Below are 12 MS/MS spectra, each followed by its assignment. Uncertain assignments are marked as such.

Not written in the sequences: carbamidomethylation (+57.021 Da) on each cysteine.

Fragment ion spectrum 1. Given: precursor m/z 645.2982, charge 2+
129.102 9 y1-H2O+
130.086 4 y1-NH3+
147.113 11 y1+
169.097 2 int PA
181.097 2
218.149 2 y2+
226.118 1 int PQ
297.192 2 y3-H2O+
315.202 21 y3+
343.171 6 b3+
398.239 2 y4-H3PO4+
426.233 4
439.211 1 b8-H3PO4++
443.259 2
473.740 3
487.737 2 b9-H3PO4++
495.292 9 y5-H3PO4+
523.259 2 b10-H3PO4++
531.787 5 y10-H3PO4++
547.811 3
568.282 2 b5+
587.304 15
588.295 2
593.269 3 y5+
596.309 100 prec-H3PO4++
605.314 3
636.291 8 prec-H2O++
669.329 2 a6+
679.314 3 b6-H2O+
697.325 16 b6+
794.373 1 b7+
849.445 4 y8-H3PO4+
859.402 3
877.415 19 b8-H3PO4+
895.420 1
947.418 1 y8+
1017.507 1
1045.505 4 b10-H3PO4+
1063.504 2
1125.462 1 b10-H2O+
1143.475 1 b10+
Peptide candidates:
1. EGRPQEPT[Phospho]PAK	secure, 99%
Bond coverage: 7 of 10 | Order not shown by the fragments: E1-R3, P4-Q5

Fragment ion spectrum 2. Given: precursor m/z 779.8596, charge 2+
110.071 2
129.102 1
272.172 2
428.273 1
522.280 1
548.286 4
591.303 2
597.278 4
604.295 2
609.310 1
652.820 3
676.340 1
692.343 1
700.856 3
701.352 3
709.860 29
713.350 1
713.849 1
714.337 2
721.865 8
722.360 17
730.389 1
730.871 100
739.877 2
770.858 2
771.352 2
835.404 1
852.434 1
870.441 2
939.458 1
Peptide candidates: not identified

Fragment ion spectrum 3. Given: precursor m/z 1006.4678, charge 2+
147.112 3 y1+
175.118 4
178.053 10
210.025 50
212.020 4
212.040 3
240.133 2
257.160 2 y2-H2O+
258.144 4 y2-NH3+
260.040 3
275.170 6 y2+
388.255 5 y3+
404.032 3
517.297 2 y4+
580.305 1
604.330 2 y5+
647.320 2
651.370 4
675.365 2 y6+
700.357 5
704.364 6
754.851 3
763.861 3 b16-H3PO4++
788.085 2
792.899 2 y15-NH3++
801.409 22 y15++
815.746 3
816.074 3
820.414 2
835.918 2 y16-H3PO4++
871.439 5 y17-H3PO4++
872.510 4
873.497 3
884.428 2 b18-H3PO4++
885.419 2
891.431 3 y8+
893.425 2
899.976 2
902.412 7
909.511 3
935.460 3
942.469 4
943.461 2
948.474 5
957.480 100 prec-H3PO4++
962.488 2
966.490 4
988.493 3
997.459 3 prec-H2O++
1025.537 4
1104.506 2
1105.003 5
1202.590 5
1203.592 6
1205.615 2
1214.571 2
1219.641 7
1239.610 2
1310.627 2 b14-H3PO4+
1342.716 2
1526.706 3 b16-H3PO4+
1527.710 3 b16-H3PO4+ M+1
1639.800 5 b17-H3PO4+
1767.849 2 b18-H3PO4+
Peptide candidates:
1. TAAS[Phospho]PGAERTVSEASELQK	probable, 90%
Bond coverage: 8 of 18 | Order not shown by the fragments: T1-S4, P5-V11, S12-E13

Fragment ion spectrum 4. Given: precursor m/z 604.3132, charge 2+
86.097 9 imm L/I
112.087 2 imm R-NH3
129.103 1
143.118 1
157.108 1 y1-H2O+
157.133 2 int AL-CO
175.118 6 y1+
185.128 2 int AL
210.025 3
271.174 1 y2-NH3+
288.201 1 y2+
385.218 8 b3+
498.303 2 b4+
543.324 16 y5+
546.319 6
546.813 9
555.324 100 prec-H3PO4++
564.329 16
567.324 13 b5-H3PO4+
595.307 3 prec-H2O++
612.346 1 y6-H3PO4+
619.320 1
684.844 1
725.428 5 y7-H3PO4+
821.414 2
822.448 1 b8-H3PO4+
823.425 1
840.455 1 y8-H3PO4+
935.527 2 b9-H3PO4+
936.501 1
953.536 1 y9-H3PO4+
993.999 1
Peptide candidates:
1. RIDIS[Phospho]PSALR	secure, 99%
Bond coverage: 5 of 9 | Order not shown by the fragments: R1-D3, P6-A8

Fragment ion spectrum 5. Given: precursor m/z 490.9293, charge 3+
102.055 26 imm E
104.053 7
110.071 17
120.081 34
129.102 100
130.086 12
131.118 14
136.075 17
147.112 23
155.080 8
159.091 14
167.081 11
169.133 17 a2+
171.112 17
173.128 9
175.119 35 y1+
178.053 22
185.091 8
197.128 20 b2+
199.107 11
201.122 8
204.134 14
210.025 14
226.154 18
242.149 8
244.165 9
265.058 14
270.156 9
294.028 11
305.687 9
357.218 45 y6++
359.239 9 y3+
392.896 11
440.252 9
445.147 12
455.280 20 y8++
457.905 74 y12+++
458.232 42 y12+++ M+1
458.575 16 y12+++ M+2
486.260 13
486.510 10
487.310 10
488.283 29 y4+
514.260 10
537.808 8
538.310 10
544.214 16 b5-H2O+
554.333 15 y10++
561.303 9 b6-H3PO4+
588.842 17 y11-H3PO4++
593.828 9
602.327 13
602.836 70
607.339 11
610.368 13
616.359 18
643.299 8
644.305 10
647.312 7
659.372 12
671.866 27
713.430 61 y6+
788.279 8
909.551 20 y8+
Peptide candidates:
1. VPS[Phospho]PTPVPKEAIR	probable, 95%
Bond coverage: 8 of 12 | Order not shown by the fragments: P4-T5, P6-V7, P8-K9, A11-I12

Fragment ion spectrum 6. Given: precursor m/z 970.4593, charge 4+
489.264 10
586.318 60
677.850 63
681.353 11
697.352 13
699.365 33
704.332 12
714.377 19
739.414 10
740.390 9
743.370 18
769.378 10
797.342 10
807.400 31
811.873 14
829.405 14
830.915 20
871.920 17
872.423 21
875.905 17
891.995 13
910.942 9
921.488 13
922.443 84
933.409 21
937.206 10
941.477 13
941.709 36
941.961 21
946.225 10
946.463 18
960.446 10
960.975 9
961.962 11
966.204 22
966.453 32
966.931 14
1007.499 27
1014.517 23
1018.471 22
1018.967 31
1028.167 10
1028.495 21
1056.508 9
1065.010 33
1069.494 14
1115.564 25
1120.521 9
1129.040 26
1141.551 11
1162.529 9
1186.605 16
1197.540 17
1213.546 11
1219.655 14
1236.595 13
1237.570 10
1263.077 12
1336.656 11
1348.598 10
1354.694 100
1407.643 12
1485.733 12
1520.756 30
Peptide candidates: no reliable match

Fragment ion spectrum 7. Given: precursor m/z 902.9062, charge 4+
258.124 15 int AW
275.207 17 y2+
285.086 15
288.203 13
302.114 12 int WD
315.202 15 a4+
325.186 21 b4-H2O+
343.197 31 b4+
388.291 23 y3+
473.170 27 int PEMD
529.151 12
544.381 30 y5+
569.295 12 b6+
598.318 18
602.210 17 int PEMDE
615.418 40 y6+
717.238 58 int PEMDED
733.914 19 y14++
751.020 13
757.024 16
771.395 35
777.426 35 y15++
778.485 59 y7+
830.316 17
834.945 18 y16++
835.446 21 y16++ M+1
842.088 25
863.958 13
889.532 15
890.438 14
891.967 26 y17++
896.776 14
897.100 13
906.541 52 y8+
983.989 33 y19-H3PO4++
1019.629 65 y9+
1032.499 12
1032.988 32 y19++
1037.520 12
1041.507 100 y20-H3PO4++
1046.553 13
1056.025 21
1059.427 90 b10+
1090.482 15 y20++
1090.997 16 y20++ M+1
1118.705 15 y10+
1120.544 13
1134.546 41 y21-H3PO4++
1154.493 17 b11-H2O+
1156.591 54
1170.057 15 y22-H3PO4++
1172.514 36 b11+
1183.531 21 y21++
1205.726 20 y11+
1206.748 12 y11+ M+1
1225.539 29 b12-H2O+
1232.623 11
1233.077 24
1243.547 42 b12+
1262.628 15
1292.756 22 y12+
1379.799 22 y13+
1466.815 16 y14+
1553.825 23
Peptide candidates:
1. LGATPEMDEDLAWDS[Phospho]DNDSSSSSVLQYAGVLKK	secure, 99%
Bond coverage: 22 of 32 | Order not shown by the fragments: L1-T4, P5-E6, M7-D10, S15-D16, G29-V30

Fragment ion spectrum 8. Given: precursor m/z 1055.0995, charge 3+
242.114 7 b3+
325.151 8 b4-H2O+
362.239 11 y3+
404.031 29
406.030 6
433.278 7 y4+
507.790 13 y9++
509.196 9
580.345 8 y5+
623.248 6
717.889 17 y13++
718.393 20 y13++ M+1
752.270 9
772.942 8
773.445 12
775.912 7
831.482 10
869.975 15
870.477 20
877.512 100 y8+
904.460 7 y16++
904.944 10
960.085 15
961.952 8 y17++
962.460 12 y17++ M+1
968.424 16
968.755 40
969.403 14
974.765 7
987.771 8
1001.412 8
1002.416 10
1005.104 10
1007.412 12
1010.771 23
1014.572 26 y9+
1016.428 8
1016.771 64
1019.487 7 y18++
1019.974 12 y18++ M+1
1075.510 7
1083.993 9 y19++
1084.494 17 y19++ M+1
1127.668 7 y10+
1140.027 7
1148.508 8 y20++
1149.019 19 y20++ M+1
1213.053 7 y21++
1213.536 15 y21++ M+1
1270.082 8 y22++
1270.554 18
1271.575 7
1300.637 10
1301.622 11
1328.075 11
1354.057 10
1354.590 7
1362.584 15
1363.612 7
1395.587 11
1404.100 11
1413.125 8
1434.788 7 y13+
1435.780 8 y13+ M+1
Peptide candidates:
1. SGPTS[Phospho]DNEEEDDEEDGSYLHPSLFASKK	uncertain, 40%
2. SGPT[Phospho]SDNEEEDDEEDGSYLHPSLFASKK	uncertain, 40%
3. S[Phospho]GPTSDNEEEDDEEDGSYLHPSLFASKK	outside chance, 20%
The peaks do not settle the modification site.

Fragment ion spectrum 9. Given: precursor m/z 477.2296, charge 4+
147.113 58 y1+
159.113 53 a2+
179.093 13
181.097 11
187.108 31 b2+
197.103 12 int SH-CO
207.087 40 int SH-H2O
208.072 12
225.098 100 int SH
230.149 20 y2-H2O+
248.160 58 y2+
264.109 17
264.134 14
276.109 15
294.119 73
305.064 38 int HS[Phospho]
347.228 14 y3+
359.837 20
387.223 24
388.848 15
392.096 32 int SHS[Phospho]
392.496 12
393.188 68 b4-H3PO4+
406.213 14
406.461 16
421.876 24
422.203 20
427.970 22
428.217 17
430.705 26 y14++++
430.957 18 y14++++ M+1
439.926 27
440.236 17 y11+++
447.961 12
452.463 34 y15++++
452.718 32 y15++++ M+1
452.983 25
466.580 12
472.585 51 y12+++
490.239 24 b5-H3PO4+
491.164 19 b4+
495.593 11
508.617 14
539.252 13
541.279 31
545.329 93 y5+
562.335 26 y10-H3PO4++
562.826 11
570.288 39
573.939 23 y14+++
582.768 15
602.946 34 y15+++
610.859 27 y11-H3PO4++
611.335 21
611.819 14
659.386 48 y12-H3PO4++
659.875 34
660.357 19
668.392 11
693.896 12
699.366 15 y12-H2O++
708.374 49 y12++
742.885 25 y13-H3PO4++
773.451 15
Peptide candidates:
1. VSHS[Phospho]PPPKQRS[Phospho]PTVTK	probable, 85%
2. VS[Phospho]HSPPPKQRS[Phospho]PTVTK	outside chance, 10%
The peaks do not settle the modification site.
Bond coverage: 8 of 15 | Order not shown by the fragments: H3-S4, P6-S11, P12-T13

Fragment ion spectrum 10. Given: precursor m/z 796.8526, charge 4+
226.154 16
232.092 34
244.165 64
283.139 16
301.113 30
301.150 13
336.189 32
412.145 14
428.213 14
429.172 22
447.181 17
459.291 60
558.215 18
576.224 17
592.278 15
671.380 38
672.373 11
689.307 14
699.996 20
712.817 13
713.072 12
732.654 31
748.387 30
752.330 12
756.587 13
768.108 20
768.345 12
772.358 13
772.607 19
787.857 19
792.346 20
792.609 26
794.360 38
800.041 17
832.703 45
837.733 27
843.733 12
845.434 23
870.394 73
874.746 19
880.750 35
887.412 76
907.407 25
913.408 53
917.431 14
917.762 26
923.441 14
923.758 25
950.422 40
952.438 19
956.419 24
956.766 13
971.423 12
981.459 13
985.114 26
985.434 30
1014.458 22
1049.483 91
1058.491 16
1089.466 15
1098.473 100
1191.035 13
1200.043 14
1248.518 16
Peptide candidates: none found

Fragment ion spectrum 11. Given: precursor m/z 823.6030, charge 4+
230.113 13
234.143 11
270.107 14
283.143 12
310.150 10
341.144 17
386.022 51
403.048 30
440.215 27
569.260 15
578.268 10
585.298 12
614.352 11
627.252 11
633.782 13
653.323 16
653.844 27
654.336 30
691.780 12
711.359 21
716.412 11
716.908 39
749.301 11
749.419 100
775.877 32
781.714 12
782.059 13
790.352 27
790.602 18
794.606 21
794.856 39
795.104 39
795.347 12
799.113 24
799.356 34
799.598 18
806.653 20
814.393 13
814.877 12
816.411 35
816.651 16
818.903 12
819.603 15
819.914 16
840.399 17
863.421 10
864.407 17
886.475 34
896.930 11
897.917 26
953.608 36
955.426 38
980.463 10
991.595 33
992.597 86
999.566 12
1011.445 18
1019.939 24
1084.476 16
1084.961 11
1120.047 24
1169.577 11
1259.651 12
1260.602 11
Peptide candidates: not identified

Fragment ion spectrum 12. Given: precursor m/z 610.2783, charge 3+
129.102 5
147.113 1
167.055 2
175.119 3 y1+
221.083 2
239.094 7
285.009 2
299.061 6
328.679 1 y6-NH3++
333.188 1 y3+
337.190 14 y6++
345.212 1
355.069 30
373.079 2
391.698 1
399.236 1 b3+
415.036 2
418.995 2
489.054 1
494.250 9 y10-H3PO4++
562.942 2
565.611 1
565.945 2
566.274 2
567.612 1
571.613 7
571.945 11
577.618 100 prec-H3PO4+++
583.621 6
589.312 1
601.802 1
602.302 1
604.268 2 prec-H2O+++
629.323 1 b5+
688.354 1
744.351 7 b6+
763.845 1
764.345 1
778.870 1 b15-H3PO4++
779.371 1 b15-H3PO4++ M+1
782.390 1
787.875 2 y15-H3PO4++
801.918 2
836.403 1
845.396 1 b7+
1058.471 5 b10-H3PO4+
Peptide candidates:
1. RLETEDTSGS[Phospho]PSRASR	favoured, 80%
2. RLETEDTS[Phospho]GSPSRASR	outside chance, 15%
The peaks do not settle the modification site.

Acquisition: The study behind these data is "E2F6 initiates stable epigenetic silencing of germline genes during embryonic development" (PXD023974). Sample species: Mus musculus. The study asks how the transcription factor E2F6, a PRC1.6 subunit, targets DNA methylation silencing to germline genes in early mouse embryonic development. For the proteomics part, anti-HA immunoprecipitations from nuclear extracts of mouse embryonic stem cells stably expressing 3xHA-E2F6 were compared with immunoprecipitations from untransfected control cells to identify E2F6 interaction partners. Instrument for these spectra: Q Exactive Plus.